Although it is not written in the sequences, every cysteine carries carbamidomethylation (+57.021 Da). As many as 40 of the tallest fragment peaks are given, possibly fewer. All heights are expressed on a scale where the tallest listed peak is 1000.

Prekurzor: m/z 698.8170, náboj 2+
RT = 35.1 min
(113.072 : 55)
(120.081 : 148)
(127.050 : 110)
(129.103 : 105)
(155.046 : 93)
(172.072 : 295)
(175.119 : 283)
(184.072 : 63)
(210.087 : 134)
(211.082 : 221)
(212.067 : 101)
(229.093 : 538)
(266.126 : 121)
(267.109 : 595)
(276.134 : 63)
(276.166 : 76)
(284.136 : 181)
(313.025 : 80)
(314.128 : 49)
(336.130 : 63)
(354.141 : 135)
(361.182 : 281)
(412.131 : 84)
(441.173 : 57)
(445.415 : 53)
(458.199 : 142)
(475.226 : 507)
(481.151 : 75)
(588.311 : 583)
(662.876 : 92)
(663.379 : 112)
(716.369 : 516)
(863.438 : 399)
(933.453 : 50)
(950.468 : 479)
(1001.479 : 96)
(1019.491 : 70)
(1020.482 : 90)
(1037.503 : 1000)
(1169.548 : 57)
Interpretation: GNGMSSFQLNGER
Estimated probability: 99%
Mods: none | Formula: C56H89N19O21S | Monoisotopic mass: 1395.6201 Da | Backbone bonds with an ion: 10 of 12 | Organism: Homo sapiens
Peaks accounted for: y9+ (1037.503) | y5+ (588.311) | b3+ (229.093) | y6+ (716.369) | y4+ (475.226) | y8+ (950.468) | y7+ (863.438) | b2+ (172.072) | y1+ (175.119) | y3+ (361.182) | b3-H2O+ (211.082) | immonium F (120.081) | y4-NH3+ (458.199) | b3-NH3+ (212.067) | b2-NH3+ (155.046) | y9-NH3+ (1020.482) | y9-H2O+ (1019.491) | internal-FQ (276.134)

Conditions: The sample was prepared from Homo sapiens. Ions fragmented via HCD.